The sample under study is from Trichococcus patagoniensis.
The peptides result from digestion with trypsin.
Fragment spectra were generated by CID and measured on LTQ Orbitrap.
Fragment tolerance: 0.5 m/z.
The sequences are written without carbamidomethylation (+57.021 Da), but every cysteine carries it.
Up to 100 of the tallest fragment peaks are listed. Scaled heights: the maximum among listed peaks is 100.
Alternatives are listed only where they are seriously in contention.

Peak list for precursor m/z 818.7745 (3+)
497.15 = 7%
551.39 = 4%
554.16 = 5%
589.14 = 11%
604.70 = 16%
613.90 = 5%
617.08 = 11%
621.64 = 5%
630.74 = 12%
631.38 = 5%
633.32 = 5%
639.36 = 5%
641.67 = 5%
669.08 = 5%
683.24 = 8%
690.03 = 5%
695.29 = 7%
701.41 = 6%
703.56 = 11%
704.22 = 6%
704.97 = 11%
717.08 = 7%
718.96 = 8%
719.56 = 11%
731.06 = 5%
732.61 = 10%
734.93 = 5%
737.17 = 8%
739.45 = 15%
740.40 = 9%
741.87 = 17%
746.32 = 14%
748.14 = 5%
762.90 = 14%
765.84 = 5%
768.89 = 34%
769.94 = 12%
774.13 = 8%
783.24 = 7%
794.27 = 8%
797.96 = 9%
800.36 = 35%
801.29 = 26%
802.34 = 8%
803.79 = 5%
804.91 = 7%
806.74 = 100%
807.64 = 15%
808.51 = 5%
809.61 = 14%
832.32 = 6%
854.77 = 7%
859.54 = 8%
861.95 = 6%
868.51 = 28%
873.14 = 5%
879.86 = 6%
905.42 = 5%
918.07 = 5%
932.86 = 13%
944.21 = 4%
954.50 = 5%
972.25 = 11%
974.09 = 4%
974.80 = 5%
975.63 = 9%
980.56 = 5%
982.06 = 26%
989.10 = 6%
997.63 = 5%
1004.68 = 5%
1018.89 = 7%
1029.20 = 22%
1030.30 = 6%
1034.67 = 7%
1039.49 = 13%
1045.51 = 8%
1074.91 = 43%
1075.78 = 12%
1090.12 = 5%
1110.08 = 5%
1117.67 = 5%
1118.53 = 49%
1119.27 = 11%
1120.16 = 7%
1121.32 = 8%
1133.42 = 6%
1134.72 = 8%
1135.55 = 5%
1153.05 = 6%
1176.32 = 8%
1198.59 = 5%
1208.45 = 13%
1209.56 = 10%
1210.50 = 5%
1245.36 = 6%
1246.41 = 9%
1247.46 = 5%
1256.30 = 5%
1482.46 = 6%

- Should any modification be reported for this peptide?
  No modification to report.

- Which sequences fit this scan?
  GQYVKNVSVTTTFGPGVKVDASSL
Conf.: 99%

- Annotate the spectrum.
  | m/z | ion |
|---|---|
| 719.56 | y7 |
| 639.36 | y13^2 |
| 690.03 | y14^2 |
| 975.63 | b9 |
| 741.87 | b14^2 |
| 868.51 | b17^2 |
| 932.86 | b18^2 |
| 982.06 | b19^2 |
| 1039.49 | b20^2 |
| 1074.91 | b21^2 |
| 1118.53 | b22^2 |
| 746.32 | b22^3 |
| 701.41 | y7-H2O |
| 954.50 | y10-H2O |
| 589.14 | y12^2 or b11^2 |
| 859.54 | b17-H2O^2 or b8-NH3 |

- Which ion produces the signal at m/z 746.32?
  The ion b22^3 accounts for m/z 746.32: the first 22 residues (GQYVKNVSVTTTFGPGVKVDAS), charge 3+.

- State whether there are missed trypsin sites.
  The peptide has 2, after K5 and K18.